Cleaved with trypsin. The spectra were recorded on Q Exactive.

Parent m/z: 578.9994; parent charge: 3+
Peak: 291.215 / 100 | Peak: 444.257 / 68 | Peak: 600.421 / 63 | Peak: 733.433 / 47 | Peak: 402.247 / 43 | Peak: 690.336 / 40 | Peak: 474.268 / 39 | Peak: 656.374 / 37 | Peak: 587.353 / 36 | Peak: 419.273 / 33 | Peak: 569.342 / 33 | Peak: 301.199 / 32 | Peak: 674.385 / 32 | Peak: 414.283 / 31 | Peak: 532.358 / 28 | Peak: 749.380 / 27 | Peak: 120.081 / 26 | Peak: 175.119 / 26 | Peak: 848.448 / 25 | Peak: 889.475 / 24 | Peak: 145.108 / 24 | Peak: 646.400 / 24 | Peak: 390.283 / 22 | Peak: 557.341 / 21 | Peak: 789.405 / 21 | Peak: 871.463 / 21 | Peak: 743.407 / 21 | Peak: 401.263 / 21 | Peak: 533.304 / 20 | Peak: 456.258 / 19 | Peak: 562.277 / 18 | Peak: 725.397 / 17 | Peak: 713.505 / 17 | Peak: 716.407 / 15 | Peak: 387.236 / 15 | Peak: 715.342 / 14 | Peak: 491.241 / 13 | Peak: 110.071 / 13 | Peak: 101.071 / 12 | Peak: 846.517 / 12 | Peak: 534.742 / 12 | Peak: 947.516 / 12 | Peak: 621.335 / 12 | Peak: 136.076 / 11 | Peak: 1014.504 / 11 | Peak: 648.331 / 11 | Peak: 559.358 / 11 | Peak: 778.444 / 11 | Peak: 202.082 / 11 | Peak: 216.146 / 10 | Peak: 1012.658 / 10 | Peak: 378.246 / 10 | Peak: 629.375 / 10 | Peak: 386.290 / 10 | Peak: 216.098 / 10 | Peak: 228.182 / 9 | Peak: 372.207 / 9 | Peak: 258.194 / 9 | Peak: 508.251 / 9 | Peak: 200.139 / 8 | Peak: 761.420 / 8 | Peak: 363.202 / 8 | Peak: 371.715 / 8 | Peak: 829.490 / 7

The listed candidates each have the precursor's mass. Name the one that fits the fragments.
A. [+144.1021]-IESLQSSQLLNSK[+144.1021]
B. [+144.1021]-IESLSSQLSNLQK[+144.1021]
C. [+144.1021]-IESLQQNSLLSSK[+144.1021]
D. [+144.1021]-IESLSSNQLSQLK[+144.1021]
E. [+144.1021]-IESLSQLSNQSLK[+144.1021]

Answer: B ([+144.1021]-IESLSSQLSNLQK[+144.1021]). Per candidate, the matched b and y ions number 8 for A, 13 for B, 6 for C, 8 for D and 7 for E.

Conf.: 0.99
Interpreted peaks: 291.215 -> y1; 419.273 -> y2; 532.358 -> y3; 646.400 -> y4; 733.433 -> y5; 846.517 -> y6; 258.194 -> b1; 387.236 -> b2; 474.268 -> b3; 587.353 -> b4; 674.385 -> b5; 761.420 -> b6; 889.475 -> b7; 401.263 -> y2-H2O; 402.247 -> y2-NH3; 629.375 -> y4-NH3; 716.407 -> y5-NH3; 829.490 -> y6-NH3; 456.258 -> b3-H2O; 569.342 -> b4-H2O; 656.374 -> b5-H2O; 743.407 -> b6-H2O; 871.463 -> b7-H2O; 559.358 -> a4; 202.082 -> SN internal; 216.098 -> SQ internal; 101.071 -> Q immonium; 145.108 -> whole tag